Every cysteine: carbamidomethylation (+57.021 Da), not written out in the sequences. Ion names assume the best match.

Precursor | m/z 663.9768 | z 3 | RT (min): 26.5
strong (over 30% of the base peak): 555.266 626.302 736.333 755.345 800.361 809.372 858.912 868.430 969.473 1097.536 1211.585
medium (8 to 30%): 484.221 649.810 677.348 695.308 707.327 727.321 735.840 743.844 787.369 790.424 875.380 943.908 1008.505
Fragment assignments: 484.22 y4; 555.27 y5 +A; 626.30 y6 +A; 755.35 y7 +E; 868.43 y8 +I; 969.47 y9 +T; 1097.54 y10 +Q; 1211.59 y11 +N; 649.81 y12^2+ +S; 707.33 y13^2+ +N[Deamidated]; 735.84 y14^2+ +G; 809.37 y15^2+ +F; 858.91 y16^2+ +V; 727.32 y14-NH3^2+; 800.36 y15-H2O^2+; 875.38 b8-H2O
Proposed peptides:
1) CIVFGN[Deamidated]SNQTIEAAHDGR (prob. 90%)
2) CIVFGNSN[Deamidated]QTIEAAHDGR (prob. 5%)
Mods: deamidation on N6 | Calculated mass: 1988.9010 Da | Explained intensity: 82% | Observed mass: 1988.909 Da

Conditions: The sample was sourced from Arabidopsis thaliana. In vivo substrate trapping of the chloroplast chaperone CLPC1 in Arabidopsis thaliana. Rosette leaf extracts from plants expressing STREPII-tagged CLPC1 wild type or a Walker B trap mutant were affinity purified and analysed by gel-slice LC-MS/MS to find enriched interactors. Experimental condition: material: rosette leaf, StrepTactin affinity eluate. The digest was prepared with trypsin. The experiment used Q Exactive as its mass spectrometer.